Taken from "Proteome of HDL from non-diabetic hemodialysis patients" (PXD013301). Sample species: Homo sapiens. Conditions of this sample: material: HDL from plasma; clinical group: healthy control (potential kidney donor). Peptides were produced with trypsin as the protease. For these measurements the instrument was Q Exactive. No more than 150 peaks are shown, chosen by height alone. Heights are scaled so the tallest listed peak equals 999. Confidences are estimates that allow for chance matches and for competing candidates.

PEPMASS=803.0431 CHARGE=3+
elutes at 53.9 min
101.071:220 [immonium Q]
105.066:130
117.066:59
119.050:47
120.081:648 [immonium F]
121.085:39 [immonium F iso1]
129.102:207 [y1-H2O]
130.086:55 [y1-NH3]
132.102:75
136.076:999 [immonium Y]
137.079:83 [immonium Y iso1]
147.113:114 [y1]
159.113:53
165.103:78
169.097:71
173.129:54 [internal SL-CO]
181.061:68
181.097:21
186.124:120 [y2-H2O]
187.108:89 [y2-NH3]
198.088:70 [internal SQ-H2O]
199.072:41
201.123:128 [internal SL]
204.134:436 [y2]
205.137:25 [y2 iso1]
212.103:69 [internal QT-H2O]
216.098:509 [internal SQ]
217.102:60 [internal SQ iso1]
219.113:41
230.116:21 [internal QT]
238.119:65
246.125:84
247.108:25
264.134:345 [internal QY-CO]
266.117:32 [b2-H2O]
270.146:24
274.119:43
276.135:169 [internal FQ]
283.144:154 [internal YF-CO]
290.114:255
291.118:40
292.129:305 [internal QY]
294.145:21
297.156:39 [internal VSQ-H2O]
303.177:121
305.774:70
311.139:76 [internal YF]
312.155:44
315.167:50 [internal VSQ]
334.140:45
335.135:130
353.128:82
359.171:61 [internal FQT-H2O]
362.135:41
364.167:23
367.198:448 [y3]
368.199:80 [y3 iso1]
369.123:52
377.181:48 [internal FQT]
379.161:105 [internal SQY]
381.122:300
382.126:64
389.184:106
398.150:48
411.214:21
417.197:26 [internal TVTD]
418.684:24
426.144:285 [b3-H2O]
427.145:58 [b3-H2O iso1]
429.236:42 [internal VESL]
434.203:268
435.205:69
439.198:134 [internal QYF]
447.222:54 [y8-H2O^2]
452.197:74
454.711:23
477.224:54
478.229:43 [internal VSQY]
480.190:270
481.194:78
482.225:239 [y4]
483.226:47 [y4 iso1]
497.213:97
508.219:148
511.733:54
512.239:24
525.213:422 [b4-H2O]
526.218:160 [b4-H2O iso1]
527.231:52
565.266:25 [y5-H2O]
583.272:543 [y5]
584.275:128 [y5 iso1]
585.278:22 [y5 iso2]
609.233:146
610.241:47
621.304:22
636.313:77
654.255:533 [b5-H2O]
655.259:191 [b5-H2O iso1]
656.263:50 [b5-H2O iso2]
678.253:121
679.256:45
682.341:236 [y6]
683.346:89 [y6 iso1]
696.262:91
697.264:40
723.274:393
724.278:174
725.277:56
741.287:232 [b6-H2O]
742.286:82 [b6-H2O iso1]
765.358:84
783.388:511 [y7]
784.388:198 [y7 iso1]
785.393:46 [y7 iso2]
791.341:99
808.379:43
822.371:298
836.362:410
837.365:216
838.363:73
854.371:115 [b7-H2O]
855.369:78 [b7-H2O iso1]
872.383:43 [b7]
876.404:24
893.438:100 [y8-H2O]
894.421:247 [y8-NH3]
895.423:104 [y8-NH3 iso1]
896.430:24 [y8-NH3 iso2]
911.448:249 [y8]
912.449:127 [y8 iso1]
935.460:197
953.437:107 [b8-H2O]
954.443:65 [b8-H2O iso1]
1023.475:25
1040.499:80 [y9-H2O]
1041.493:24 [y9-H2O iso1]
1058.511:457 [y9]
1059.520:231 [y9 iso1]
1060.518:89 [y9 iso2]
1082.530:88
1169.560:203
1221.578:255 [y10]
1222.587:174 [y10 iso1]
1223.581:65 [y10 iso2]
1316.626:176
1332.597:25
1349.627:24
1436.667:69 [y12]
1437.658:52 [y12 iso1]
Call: E[Carbamidomethyl]PC[Carbamidomethyl]VESLVSQYFQTVTDYGK
Chance of being right: 40%
Not ruled out: [Carbamidomethyl]-EPC[Carbamidomethyl]VESLVSQYFQTVTDYGK [35%]
The peaks do not settle the modification site.
Measured neutral mass: 2406.107 Da